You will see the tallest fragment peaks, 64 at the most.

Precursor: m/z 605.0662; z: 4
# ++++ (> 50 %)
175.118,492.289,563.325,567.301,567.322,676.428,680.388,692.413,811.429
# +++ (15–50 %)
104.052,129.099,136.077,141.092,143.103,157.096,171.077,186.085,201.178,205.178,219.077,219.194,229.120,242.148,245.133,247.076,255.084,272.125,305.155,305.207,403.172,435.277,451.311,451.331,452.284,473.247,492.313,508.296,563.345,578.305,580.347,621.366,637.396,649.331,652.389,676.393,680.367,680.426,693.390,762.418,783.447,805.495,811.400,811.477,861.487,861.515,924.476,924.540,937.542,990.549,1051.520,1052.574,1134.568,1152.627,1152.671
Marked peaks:
y(1) +R	175.118
y(3) +LF	435.277
y(4) +G	492.289
y(5) +A	563.325
y(8) +GQL	861.487
y(9) +E	990.549
y(11) +GS	1134.568
b(1) +(+304.21)-F	452.284
b(2) +D	567.301
b(3) +L	680.388
b(4) +M	811.429
b(7) +LLD	1152.627
y(2)-NH3	305.155
a(3)	652.389
internal-LAG	242.148
imm M	104.052
First choice: (+304.21)-FDLMLLDMGSEGQLAGLFR
Reliability: 0.99
Competing matches: none
Modifications: an iTRAQ 8-plex tag on the N-terminus
Calculated mass: 2416.2437 Da
Explained intensity: 34%
Bond coverage: 12 of 18
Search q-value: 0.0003
Order taken from the database: L5-D7, G9-S10, G12-L14, L17-F18

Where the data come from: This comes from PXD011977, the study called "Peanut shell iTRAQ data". Sample: Arachis hypogaea. Sample conditions: run type: fraction series; material: shell; extract: high-pH reversed-phase peptide fraction; itraq channels: mixed treatment conditions. The peptides come from proteins digested with trypsin. The mass spectrometer used for acquisition was TripleTOF 5600.